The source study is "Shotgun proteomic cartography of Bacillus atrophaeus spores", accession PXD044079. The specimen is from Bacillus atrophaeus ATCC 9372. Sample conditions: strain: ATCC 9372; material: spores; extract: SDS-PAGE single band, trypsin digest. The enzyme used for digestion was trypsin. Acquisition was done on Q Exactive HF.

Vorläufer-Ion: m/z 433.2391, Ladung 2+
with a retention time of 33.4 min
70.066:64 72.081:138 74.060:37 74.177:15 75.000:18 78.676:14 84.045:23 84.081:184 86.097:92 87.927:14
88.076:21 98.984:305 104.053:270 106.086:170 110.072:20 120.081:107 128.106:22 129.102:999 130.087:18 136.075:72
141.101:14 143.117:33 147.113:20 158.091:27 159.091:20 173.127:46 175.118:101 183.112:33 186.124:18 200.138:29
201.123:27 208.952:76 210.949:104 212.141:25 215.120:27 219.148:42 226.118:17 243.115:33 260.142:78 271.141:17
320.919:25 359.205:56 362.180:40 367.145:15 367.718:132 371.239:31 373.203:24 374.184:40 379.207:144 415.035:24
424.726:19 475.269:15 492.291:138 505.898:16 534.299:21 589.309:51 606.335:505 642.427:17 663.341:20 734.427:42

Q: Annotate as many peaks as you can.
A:
| m/z | ion |
|---|---|
| 175.118 | y1+ |
| 379.207 | y3+ |
| 492.291 | y4+ |
| 606.335 | y5+ |
| 734.427 | y6+ |
| 367.718 | y6++ |
| 260.142 | b2+ |
| 374.184 | b3+ |
| 158.091 | y1-NH3+ |
| 362.180 | y3-NH3+ |
| 475.269 | y4-NH3+ |
| 589.309 | y5-NH3+ |
| 359.205 | y6-NH3++ |
| 243.115 | b2-NH3+ |
| 424.726 | parent-NH3++ |
| 84.081 | immonium K-NH3 |
| 86.097 | immonium L/I |
| 104.053 | immonium M |
| 120.081 | immonium F |

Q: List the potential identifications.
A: MKNLGFR (99%)

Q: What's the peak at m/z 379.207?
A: Ion y3+ is the peak at m/z 379.207: the last 3 residues (GFR), charge 1+.

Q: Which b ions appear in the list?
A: b2 and b3.

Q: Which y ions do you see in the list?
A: y1, y3, y4, y5 and y6.

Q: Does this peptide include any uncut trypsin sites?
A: Count: 1. Location: after K2.